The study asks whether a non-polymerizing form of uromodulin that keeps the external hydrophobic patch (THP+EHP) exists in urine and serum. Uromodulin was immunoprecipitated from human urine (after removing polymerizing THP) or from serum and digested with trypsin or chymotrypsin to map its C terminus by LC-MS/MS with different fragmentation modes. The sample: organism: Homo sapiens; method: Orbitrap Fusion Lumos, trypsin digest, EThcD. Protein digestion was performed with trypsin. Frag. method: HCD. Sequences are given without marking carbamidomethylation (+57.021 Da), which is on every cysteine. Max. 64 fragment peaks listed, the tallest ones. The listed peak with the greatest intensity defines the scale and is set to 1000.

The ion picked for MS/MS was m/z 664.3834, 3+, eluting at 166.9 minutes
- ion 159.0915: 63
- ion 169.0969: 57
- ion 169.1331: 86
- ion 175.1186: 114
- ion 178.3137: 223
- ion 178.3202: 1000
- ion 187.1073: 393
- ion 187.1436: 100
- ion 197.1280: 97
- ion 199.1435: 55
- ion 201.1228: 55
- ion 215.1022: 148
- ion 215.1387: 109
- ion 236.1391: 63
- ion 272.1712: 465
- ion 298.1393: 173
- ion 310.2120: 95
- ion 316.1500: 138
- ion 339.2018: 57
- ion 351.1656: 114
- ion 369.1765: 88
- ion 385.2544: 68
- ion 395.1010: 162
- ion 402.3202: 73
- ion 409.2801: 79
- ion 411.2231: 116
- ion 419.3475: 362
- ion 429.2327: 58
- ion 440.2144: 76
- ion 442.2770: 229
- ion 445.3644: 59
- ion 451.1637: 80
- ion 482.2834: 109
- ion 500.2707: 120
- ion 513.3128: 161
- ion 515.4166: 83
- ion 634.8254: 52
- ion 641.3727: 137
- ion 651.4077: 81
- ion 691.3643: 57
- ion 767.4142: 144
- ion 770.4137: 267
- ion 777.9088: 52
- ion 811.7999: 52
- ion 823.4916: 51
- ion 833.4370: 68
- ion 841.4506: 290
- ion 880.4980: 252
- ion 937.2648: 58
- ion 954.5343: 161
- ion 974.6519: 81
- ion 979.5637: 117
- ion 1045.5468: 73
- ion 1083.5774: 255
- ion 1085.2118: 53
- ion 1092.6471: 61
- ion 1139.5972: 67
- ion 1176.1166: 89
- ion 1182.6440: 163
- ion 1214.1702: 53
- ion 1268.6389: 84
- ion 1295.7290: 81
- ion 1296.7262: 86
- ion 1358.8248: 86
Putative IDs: {"DVTLAPVLVELAEQAGIPR": "90%"}
Monoisotopic mass: 1990.1099 Da | Precursor error: +9.3 ppm | Bond coverage: 16 of 18 | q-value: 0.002 | Measured neutral mass: 1990.128 Da | Residues the ladder does not order: D1-V2, P6-V7
Peak annotations:
- ion 159.0915: 63 (unknown)
- ion 169.0969: 57 (int. AP)
- ion 169.1331: 86 (int. PV-CO)
- ion 175.1186: 114 (y1)
- ion 178.3137: 223 (unknown)
- ion 178.3202: 1000 (unknown)
- ion 187.1073: 393 (a2)
- ion 187.1436: 100 (int. TL-CO)
- ion 197.1280: 97 (int. PV)
- ion 199.1435: 55 (unknown)
- ion 201.1228: 55 (int. VT)
- ion 215.1022: 148 (b2)
- ion 215.1387: 109 (int. TL)
- ion 236.1391: 63 (unknown)
- ion 272.1712: 465 (y2)
- ion 298.1393: 173 (b3-H2O)
- ion 310.2120: 95 (int. PVL)
- ion 316.1500: 138 (b3)
- ion 339.2018: 57 (int. AGIP)
- ion 351.1656: 114 (unknown)
- ion 369.1765: 88 (unknown)
- ion 385.2544: 68 (y3)
- ion 395.1010: 162 (unknown)
- ion 402.3202: 73 (unknown)
- ion 409.2801: 79 (int. PVLV)
- ion 411.2231: 116 (b4-H2O)
- ion 419.3475: 362 (unknown)
- ion 429.2327: 58 (b4)
- ion 440.2144: 76 (unknown)
- ion 442.2770: 229 (y4)
- ion 445.3644: 59 (unknown)
- ion 451.1637: 80 (unknown)
- ion 482.2834: 109 (unknown)
- ion 500.2707: 120 (b5)
- ion 513.3128: 161 (y5)
- ion 515.4166: 83 (unknown)
- ion 634.8254: 52 (unknown)
- ion 641.3727: 137 (y6)
- ion 651.4077: 81 (int. PVLVEL)
- ion 691.3643: 57 (unknown)
- ion 767.4142: 144 (unknown)
- ion 770.4137: 267 (y7)
- ion 777.9088: 52 (unknown)
- ion 811.7999: 52 (unknown)
- ion 823.4916: 51 (unknown)
- ion 833.4370: 68 (unknown)
- ion 841.4506: 290 (y8)
- ion 880.4980: 252 (y17-NH3 2+)
- ion 937.2648: 58 (unknown)
- ion 954.5343: 161 (y9)
- ion 974.6519: 81 (unknown)
- ion 979.5637: 117 (unknown)
- ion 1045.5468: 73 (unknown)
- ion 1083.5774: 255 (y10)
- ion 1085.2118: 53 (unknown)
- ion 1092.6471: 61 (unknown)
- ion 1139.5972: 67 (unknown)
- ion 1176.1166: 89 (unknown)
- ion 1182.6440: 163 (y11)
- ion 1214.1702: 53 (unknown)
- ion 1268.6389: 84 (unknown)
- ion 1295.7290: 81 (y12)
- ion 1296.7262: 86 (y12 iso1)
- ion 1358.8248: 86 (unknown)